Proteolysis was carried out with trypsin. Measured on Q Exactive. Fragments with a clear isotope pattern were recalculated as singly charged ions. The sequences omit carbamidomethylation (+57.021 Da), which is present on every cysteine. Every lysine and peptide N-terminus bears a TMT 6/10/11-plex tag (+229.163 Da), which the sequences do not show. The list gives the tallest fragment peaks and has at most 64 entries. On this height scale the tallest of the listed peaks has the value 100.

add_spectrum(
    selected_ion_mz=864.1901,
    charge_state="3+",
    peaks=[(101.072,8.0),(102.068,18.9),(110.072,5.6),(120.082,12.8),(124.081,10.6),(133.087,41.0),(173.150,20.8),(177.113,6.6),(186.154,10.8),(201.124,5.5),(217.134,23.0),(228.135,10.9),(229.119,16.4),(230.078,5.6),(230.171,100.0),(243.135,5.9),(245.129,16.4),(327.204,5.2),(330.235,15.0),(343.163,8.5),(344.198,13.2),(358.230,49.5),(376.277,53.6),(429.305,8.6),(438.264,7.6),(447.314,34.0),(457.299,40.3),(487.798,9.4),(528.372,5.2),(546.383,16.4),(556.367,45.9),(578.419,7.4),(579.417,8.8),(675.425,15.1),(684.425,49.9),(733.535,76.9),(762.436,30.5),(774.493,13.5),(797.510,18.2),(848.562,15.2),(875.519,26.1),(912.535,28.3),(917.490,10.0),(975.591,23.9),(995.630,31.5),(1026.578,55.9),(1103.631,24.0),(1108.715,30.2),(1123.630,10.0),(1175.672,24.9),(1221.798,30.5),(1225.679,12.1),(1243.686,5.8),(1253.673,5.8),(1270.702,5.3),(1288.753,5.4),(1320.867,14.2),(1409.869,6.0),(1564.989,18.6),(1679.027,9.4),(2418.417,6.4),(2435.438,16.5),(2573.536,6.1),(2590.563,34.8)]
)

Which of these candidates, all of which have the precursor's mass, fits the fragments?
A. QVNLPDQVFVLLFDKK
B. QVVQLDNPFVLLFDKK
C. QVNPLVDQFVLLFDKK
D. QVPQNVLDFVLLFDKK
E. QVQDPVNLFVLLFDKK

QVVQLDNPFVLLFDKK (B). Totals of matched b and y ions: 12 for A, 18 for B, 11 for C, 11 for D and 11 for E.

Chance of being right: 0.99
Fragment annotation:
230.171  cleaved tag
733.535  y2
1026.578  b7
376.277  y1
684.425  b4
358.230  b1
556.367  b3
457.299  b2
2590.563  precursor
995.630  y4
1221.798  y6
1108.715  y5
912.535  b6
217.134  int PF-CO
1564.989  y9
797.510  b5
245.129  int PF
229.119  int LD
848.562  y3
330.235  a1
1320.867  y7
774.493  y9-NH3^2
344.198  int PFV
120.082  F immonium
228.135  int VQ
1123.630  b8
1679.027  y10
429.305  a2
343.163  int LDN
101.072  Q immonium
1253.673  b9-NH3
230.078  int DN
201.124  int LD-CO
1270.702  b9
528.372  a3
327.204  int VVQ